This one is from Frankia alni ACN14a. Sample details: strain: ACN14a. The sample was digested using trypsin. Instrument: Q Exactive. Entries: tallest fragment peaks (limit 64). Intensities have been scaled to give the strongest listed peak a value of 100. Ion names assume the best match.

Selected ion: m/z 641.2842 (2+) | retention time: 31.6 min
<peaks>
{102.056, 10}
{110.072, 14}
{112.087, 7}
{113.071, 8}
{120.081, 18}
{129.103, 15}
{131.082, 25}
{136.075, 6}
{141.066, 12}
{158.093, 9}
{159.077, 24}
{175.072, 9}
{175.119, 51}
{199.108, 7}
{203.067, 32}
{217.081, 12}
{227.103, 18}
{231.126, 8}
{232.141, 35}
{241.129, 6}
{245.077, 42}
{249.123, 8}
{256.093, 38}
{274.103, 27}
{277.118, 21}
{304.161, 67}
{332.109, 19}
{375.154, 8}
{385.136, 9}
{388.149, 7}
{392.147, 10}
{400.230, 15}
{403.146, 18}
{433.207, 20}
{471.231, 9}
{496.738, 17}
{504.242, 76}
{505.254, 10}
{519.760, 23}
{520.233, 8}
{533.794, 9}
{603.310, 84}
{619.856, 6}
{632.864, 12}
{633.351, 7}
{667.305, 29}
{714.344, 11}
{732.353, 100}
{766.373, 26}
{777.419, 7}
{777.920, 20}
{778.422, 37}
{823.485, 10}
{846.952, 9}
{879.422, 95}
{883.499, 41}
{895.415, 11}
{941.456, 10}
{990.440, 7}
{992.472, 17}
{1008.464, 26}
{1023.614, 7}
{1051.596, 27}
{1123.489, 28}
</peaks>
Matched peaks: y1 +R 175.119, y2 +E 304.161, y3 +E 433.207, y4 +A 504.242, y5 +V 603.310, y6 +E 732.353, y7 +F 879.422, y8 +E 1008.464, y9 +D 1123.489, b2 +AS 159.077, b3 +D 274.103, b4 +E 403.146, y1-NH3 158.093, y6-H2O 714.344, b2-H2O 141.066, b3-H2O 256.093, b4-H2O 385.136, a2 131.082, a4 375.154, internal-SD-CO 175.072, internal-SD 203.067, internal-DE-CO 217.081, internal-DE 245.077, internal-EF-CO 249.123, internal-EF 277.118, internal-SDE 332.109, internal-DEF 392.147, imm. E 102.056, imm. R-NH3 112.087, imm. F 120.081
Putative IDs:
* ASDEFEVAEER (prob. 99%)
Modified residues: none
Chemical formula: C53H80N14O23
Theoretical neutral mass: 1280.5521 Da
Error: +1.4 ppm
Cleavages seen: 9 of 10
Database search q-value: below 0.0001
From protein: site-specific DNA-methyltransferase (adenine-specific) (FRAAL4992, Q0RFV7)
Neutral mass: 1280.554 Da
Stretches of unproven order: A1-S2